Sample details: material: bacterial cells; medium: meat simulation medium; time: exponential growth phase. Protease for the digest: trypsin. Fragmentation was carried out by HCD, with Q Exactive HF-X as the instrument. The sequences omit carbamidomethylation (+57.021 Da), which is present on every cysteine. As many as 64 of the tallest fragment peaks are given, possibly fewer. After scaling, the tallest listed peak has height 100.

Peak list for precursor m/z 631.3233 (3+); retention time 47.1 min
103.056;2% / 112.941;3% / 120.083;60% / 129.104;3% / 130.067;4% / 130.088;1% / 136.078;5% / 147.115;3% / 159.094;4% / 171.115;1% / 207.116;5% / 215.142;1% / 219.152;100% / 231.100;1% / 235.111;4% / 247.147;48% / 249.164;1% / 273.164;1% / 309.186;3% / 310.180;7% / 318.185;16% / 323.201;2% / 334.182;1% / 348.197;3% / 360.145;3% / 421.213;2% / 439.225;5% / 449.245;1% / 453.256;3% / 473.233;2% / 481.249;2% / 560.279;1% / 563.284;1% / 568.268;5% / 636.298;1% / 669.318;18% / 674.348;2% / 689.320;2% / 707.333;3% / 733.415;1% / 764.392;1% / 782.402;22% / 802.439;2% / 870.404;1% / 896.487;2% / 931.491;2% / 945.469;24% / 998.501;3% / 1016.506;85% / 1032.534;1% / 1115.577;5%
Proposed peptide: TDKETVWTEDEINAIK (confidence 0.90)
PTMs: none; Calculated mass: 1890.9211 Da; Error: +14.2 ppm; Backbone bonds with an ion: 5 of 15; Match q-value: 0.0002; From protein: Metal-sulfur cluster assembly factor (RAK27_17365, A0AAW9K9Z9); Species: Carnobacterium maltaromaticum; Observed mass: 1890.948 Da; Residues the ladder does not order: T1-V6, D10-I15
Fragment matches:
103.056;2% "n/a" / 112.941;3% "n/a" / 120.083;60% "n/a" / 129.104;3% "y1-H2O" / 130.067;4% "n/a" / 130.088;1% "y1-NH3" / 136.078;5% "n/a" / 147.115;3% "y1" / 159.094;4% "immonium W" / 171.115;1% "n/a" / 207.116;5% "n/a" / 215.142;1% "n/a" / 219.152;100% "n/a" / 231.100;1% "n/a" / 235.111;4% "n/a" / 247.147;48% "n/a" / 249.164;1% "n/a" / 273.164;1% "n/a" / 309.186;3% "n/a" / 310.180;7% "n/a" / 318.185;16% "n/a" / 323.201;2% "n/a" / 334.182;1% "n/a" / 348.197;3% "n/a" / 360.145;3% "n/a" / 421.213;2% "n/a" / 439.225;5% "n/a" / 449.245;1% "n/a" / 453.256;3% "n/a" / 473.233;2% "n/a" / 481.249;2% "n/a" / 560.279;1% "n/a" / 563.284;1% "n/a" / 568.268;5% "n/a" / 636.298;1% "n/a" / 669.318;18% "n/a" / 674.348;2% "b6" / 689.320;2% "n/a" / 707.333;3% "n/a" / 733.415;1% "n/a" / 764.392;1% "n/a" / 782.402;22% "n/a" / 802.439;2% "y7" / 870.404;1% "n/a" / 896.487;2% "n/a" / 931.491;2% "y8" / 945.469;24% "n/a" / 998.501;3% "n/a" / 1016.506;85% "n/a" / 1032.534;1% "y9" / 1115.577;5% "n/a"
Looks chimeric with: FVAYLTEEYK, 2+, precursor 631.83. Ions: b2 247.147, y2 310.180, b3 318.185, y3 439.225, b4 481.249, y4 568.268, y5 669.318, y6 782.402, y7 945.469, y8 1016.506, y9 1115.577